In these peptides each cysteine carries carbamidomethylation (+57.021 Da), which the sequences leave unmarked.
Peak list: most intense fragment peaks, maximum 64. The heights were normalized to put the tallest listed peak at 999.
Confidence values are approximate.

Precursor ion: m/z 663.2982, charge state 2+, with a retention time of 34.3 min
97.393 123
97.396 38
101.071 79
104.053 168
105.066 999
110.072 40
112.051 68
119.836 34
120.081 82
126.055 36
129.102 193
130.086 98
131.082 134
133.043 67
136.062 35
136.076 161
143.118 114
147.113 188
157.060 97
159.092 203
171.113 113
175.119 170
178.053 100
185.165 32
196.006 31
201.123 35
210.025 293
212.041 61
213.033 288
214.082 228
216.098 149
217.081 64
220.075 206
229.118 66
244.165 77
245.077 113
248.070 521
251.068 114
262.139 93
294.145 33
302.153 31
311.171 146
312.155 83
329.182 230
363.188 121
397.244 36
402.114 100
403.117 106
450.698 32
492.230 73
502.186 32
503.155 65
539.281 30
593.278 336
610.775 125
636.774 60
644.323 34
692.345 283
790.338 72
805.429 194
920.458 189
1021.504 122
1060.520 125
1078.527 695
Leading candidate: SCGTDLVTETDK, 99%
Modifications: only the fixed ones; Calculated monoisotopic mass: 1324.5817 Da; Precursor mass error: +0.1 ppm; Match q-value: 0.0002; Source protein: Inositol-1-monophosphatase (PLOB_00015216, A0ABN8RAL6); Neutral mass: 1324.582 Da
Ions assigned: y1-H2O+ (129.102) | y1-NH3+ (130.086) | immonium C(cam) (133.043) | y1+ (147.113) | a2+ (220.075) | b2+ (248.070) | y2+ (262.139) | y3+ (363.188) | y4+ (492.230) | b5-H2O+ (503.155) | y5+ (593.278) | y11-H2O++ (610.775) | y6+ (692.345) | y7+ (805.429) | y8+ (920.458) | y9+ (1021.504) | y10-H2O+ (1060.520) | y10+ (1078.527)

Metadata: The biological source of the sample is Porites lobata. Experimental condition: material: coral fragment; extract: host S9 post-mitochondrial protein fraction, tryptic digest. Proteolytic enzyme: trypsin. MS2 spectra: HCD, acquired on Q Exactive.